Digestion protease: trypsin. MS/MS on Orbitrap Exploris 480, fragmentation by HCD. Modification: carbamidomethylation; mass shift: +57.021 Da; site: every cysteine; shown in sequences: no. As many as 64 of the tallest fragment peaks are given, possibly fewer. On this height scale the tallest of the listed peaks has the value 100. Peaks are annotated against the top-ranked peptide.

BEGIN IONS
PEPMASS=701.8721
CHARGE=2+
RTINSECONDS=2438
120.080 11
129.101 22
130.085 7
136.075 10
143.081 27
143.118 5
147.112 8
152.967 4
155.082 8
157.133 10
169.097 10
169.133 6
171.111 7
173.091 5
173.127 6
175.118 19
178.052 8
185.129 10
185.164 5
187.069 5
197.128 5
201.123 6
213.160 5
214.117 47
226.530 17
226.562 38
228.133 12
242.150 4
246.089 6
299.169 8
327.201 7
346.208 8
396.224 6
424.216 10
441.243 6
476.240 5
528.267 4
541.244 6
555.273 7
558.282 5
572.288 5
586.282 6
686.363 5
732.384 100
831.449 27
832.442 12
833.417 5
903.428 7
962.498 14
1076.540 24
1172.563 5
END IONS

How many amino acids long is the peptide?
Number of residues: 15.

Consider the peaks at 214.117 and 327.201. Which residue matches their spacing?
Taking the difference yields 113.084, in agreement with leucine or isoleucine (L/I), residue mass 113.084.

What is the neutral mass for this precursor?
Computed: 1401.730 Da. Method: (m/z − 1.00728) × 2.

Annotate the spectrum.
147.112,y1+
346.208,y4+
732.384,y8+
831.449,y9+
962.498,y10+
1076.540,y11+
143.081,b2+
214.117,b3+
327.201,b4+
441.243,b5+
572.288,b6+
129.101,y1-H2O+
130.085,y1-NH3+
201.123,y2-NH3+
424.216,b5-NH3+
157.133,int. AL-CO
169.133,int. VP-CO
185.129,int. AL
197.128,int. VP
228.133,int. LN
246.089,int. NM
299.169,int. ALN

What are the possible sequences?
1) AAALNMVPTSTGAAK - 99%